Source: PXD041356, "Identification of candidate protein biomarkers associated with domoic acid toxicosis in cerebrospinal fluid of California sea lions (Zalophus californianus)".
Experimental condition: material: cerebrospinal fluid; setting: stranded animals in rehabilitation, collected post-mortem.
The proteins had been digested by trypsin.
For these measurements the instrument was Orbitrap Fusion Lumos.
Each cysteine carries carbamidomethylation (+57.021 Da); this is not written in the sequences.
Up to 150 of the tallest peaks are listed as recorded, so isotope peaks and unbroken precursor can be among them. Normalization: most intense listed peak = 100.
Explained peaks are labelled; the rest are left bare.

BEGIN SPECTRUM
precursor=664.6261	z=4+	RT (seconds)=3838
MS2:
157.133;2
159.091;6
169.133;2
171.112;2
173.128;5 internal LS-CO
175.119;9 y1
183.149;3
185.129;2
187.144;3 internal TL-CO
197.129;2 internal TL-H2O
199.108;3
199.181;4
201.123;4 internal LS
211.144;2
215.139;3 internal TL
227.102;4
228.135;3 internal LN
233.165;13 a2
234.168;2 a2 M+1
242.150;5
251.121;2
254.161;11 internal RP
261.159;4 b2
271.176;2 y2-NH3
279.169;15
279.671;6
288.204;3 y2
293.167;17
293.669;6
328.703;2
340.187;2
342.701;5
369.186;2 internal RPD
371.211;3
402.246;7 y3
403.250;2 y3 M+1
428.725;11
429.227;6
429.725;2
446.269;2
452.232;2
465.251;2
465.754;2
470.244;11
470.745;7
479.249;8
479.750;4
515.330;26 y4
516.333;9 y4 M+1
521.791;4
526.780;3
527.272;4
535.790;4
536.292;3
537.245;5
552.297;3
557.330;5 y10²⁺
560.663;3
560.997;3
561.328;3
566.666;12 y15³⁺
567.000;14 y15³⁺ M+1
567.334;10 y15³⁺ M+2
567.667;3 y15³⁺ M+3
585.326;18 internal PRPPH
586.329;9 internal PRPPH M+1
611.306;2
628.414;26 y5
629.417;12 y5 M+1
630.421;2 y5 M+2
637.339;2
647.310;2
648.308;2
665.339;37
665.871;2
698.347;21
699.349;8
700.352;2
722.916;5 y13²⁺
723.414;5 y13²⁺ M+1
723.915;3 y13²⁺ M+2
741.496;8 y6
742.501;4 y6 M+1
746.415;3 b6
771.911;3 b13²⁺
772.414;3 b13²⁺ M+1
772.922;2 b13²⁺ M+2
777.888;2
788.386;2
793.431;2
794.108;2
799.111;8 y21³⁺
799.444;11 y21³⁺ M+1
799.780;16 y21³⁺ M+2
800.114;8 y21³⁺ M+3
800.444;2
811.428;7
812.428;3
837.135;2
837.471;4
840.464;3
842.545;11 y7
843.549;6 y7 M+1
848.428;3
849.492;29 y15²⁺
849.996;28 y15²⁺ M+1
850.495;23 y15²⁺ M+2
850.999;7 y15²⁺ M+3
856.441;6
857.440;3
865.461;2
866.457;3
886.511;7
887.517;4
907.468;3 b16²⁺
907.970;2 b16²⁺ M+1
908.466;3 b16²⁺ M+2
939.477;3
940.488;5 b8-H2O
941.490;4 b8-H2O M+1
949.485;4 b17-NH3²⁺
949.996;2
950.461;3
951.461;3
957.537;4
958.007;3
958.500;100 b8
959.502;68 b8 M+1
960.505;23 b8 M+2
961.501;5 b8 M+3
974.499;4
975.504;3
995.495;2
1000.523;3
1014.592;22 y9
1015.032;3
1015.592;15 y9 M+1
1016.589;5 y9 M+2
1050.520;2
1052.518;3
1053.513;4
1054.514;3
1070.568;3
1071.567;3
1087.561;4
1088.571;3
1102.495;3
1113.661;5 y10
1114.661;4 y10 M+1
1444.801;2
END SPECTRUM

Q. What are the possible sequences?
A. FLSIERPDPRPPHVGDTLILNLR [99%]

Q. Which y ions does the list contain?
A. y1, y2, y3, y4, y5, y6, y7, y9, y10, y13, y15 and y21.

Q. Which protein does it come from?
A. Complement C4-B-like (LOC113927201, A0A6J2DQU4), residues 470 to 492.

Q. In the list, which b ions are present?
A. b2, b6, b8, b13 and b16.